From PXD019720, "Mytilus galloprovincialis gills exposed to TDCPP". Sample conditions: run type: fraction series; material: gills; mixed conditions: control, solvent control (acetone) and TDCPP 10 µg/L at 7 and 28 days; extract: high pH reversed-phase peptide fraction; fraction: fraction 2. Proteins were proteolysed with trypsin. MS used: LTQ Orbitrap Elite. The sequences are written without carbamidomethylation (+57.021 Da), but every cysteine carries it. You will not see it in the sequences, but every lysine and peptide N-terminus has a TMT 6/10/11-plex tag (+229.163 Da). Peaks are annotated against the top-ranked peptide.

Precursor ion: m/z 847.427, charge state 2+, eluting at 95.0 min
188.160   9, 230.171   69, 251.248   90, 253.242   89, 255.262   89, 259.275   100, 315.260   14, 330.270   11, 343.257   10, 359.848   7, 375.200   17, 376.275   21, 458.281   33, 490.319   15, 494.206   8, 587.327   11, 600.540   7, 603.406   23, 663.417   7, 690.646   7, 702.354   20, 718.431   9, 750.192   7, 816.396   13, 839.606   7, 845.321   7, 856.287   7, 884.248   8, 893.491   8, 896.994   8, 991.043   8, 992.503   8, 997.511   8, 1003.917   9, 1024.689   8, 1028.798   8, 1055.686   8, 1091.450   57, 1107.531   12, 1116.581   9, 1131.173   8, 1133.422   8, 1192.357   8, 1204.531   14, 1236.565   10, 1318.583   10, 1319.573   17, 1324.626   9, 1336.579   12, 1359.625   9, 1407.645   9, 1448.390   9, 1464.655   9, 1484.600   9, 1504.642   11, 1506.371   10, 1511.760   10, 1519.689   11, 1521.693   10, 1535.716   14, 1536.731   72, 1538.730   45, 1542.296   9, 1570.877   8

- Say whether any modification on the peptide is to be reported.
  None.

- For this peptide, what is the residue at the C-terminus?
  Lysine, K.

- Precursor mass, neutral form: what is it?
  1692.839 Da, obtained as 2 × (m/z − 1.00728).

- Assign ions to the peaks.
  {"y1": 376.275, "y2": 490.319, "y3": 603.406, "y4": 718.431, "y6": 992.503, "y7": 1107.531, "y8": 1236.565, "b1": 343.257, "b2": 458.281, "b3": 587.327, "b4": 702.354, "b5": 816.396, "b7": 1091.450, "b8": 1204.531, "b9": 1318.583, "a1": 315.260, "intact tag": 230.171}

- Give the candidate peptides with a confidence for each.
  LDEDNCDLNK
Chance of being right: 99%

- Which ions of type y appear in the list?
  y1, y2, y3, y4, y6, y7 and y8.

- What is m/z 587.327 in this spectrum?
  The ion at m/z 587.327 is b3, corresponding to the first 3 residues (LDE), charge 1+.

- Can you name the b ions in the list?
  b1, b2, b3, b4, b5, b7, b8 and b9.

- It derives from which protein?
  Rootletin (MGAL_10B045041, A0A8B6DSH5), residues 13 to 22.